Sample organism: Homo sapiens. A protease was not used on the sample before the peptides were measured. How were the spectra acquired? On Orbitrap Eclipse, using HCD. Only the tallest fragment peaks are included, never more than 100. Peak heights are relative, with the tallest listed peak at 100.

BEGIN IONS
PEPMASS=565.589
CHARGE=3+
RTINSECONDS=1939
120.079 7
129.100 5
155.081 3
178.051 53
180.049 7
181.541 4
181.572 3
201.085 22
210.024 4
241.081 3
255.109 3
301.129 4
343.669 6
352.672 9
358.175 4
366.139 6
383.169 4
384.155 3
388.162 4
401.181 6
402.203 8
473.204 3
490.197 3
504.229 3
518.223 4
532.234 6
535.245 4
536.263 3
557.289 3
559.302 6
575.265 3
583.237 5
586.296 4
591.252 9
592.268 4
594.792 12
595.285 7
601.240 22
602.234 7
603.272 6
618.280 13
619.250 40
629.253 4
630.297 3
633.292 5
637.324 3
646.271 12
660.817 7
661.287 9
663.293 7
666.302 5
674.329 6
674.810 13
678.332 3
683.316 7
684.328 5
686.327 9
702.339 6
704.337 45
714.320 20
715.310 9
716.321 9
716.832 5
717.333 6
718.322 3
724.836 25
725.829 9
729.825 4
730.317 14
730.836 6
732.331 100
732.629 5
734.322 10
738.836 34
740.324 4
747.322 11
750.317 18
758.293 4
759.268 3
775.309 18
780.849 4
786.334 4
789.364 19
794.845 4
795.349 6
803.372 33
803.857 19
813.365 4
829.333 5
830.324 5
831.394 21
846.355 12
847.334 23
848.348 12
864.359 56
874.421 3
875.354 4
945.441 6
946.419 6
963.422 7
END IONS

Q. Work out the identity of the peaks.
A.
y5: 663.29
y6: 750.32
y7: 864.36
y8: 963.42
b3: 401.18
b5: 619.25
b6: 732.33
b7: 831.39
b8: 945.44
b10 2+: 594.79
b11 2+: 674.81
b12 2+: 738.84
y2-H2O: 201.09
y7-H2O: 846.36
y7-NH3: 847.33
y12-H2O 2+: 716.83
y12-NH3 2+: 717.33
b3-H2O: 383.17
b3-NH3: 384.16
b5-H2O: 601.24
b6-H2O: 714.32
b6-NH3: 715.31
b11-NH3 2+: 666.30
b12-H2O 2+: 729.83
b12-NH3 2+: 730.32
b13-NH3 2+: 794.85
a5: 591.25
a6: 704.34
b13-NH3 2+ M+1: 795.35

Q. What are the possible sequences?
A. {"EDRMSLVNSRC(cam)QEA": "99%"}